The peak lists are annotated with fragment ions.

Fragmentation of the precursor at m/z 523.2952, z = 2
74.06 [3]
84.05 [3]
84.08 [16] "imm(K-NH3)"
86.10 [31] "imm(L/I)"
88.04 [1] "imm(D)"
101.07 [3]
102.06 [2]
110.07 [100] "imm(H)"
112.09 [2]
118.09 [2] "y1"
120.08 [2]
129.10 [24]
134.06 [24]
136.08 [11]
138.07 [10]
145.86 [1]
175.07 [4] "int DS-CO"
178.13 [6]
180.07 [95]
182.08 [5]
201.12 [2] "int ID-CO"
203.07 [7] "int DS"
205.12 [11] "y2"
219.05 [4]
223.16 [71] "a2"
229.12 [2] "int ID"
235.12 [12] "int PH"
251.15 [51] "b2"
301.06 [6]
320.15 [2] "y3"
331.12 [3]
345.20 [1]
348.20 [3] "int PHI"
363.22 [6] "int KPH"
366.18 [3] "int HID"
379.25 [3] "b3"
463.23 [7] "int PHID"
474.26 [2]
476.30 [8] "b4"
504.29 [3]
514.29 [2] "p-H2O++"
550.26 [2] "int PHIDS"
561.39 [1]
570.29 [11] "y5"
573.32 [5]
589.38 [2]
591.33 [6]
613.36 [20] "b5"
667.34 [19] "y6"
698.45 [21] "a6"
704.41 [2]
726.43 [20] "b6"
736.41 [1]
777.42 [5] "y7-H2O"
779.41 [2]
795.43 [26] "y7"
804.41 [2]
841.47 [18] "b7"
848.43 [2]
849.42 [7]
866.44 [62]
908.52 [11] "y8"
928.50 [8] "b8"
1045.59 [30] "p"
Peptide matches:
  HIKPHIDSV (99%)
Modifications: none | Calculated mass: 1044.5716 Da | Error: +4.0 ppm | Cleavages seen: 8 of 8 | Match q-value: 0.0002 | Source protein: Synaptic vesicle membrane protein VAT-1 homolog (VAT1, Q99536) | Protein positions: 353-361 | Order not shown by the fragments: none

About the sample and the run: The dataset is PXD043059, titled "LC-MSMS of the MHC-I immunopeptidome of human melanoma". In terms of species, the sample is from Homo sapiens. Experimental condition: extract: MHC class I immunoprecipitated peptides. The workflow contained no protease digestion step. Spectrometer: orbitrap.